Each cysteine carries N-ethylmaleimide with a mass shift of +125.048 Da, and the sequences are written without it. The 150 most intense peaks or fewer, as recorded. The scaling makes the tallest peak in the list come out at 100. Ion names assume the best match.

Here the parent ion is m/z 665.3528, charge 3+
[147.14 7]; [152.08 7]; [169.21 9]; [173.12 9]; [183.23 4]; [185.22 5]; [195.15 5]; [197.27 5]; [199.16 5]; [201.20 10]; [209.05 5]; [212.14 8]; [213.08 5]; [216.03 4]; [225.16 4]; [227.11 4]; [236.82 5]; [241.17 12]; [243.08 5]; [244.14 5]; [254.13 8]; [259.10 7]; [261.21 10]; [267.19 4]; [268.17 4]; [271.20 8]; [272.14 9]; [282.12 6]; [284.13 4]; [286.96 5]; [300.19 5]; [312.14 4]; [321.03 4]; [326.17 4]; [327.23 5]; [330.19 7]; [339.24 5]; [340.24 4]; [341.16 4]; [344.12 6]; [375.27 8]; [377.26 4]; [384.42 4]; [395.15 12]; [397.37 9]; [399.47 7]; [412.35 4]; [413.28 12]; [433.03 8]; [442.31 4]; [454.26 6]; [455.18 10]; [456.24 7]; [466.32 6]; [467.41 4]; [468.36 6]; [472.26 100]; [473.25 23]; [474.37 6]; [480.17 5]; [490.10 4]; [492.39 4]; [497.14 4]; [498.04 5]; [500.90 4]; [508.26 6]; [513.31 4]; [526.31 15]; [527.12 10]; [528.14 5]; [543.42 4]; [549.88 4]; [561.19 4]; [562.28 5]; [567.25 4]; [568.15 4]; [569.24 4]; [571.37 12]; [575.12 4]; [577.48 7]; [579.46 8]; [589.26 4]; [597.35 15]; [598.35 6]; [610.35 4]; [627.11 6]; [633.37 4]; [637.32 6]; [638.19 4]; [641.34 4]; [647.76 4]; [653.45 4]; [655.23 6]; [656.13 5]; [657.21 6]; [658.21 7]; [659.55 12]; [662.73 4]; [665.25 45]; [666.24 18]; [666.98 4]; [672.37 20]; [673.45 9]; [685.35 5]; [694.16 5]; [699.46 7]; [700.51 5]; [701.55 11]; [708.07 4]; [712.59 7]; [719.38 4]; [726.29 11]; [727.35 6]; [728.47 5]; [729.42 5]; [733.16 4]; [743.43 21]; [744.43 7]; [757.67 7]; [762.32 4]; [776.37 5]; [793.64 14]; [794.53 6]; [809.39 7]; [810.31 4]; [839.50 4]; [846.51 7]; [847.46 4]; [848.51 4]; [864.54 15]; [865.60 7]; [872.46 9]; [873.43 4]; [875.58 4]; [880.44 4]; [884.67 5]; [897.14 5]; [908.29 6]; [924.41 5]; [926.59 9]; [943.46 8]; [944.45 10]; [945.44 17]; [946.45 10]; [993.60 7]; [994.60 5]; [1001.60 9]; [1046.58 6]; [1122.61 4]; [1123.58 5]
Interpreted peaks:
| m/z | ion |
|---|---|
| 147.14 | y1 |
| 261.21 | y2 |
| 272.14 | a2 |
| 300.19 | b2 |
| 375.27 | y3 |
| 397.37 | b7++ |
| 413.28 | b3 |
| 455.18 | y4-NH3 |
| 472.26 | y4 |
| 473.25 | y4 isotope |
| 526.31 | b4 |
| 571.37 | y5 |
| 597.35 | b5 |
| 598.35 | b5 isotope |
| 659.55 | precursor-H2O+++ |
| 672.37 | y6 |
| 673.45 | y6 isotope |
| 743.43 | y7 |
| 744.43 | y7 isotope |
| 793.64 | b7 |
| 794.53 | b7 isotope |
| 864.54 | b8 |
| 865.60 | b8 isotope |
| 872.46 | y8 |
| 873.43 | y8 isotope |
| 993.60 | b9 |
| 994.60 | b9 isotope |
| 1001.60 | y9 |
| 1122.61 | b10 |
ID: (ac)-EKLIAPVAEEEATVPNNK (80%)

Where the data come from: Organisms in this study: Homo sapiens and Mus musculus. Sample details: extract: in-gel tryptic digest. Peptides were generated by digestion with trypsin. Fragment spectra were generated by HCD and measured on Orbitrap Fusion Lumos. Fragment m/z values are accurate only to about 0.5.